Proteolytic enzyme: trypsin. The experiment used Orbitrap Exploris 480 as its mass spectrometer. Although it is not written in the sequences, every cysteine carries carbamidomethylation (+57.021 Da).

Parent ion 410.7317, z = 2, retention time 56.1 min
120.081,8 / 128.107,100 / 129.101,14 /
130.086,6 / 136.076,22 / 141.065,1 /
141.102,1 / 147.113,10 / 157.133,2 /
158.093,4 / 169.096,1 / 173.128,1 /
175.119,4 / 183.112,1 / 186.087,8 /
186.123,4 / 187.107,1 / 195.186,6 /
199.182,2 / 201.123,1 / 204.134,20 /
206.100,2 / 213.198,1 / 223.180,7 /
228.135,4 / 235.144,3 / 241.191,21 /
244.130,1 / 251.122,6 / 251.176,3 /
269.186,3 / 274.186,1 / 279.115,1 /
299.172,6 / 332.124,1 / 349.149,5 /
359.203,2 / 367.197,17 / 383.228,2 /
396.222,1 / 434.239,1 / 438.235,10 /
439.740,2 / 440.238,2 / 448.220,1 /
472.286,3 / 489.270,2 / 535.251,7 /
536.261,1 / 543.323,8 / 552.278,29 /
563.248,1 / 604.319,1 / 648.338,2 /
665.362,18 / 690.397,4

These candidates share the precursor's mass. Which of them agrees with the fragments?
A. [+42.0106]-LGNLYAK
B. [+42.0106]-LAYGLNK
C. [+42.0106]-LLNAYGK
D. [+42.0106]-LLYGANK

Which one? C, [+42.0106]-LLNAYGK.

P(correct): 90%
What each peak is: a1+ (128.107), y1-H2O+ (129.101), y1-NH3+ (130.086), Imm-Y (136.076), y1+ (147.113), int NA-CO (158.093), int NA (186.087), y2-H2O+ (186.123), y2-NH3+ (187.107), y2+ (204.134), int LN (228.135), a2+ (241.191), b2-H2O+ (251.176), b2+ (269.186), int LNA (299.172), int NAY (349.149), y3+ (367.197), b3+ (383.228), y4+ (438.235), y5-NH3+ (535.251), y5+ (552.278), y6-NH3+ (648.338), y6+ (665.362)